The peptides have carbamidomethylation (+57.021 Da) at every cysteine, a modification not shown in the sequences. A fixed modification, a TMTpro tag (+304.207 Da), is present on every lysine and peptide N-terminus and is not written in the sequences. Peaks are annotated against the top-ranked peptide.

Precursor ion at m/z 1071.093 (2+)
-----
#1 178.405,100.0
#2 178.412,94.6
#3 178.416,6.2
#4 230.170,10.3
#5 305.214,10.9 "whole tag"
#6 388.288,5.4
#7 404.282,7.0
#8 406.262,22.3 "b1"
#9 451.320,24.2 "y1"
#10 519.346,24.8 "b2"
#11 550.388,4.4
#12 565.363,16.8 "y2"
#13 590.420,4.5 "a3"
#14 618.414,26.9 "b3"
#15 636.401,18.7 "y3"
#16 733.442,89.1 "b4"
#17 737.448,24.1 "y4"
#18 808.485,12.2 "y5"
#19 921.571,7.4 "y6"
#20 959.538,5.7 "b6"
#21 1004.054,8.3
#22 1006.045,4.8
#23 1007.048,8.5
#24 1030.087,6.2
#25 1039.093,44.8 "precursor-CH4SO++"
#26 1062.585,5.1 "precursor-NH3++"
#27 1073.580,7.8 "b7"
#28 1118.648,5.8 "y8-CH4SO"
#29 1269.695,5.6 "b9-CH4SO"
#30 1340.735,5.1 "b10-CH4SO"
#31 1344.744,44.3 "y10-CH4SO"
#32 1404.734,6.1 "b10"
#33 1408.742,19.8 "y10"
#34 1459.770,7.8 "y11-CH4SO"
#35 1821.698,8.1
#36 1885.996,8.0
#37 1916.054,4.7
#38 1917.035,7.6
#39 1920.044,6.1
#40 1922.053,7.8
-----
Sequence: TLVDPENM[+15.9949]LATANK (high, 99%)
Mods: oxidation on M8
Explained intensity: 60%
Bonds covered: 12 of 13
Protein: Serine/threonine-protein phosphatase 4 regulatory subunit 3A (PPP4R3A, Q6IN85)
Taxon: Homo sapiens
Precursor neutral mass: 2140.171 Da
Residues the ladder does not order: P5-E6

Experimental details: The sample originates from Homo sapiens. The sample: strain: HCT116; material: cell lysate; extract: soluble fraction after 48-58 °C heat gradient; multiplexed treatments: water control, O-acetyl-ADP-ribose, ADP-ribose, nicotinamide, NAD, AMP (1 mM each). For digestion, trypsin was used. Spectra were recorded on Orbitrap Fusion Lumos using HCD fragmentation.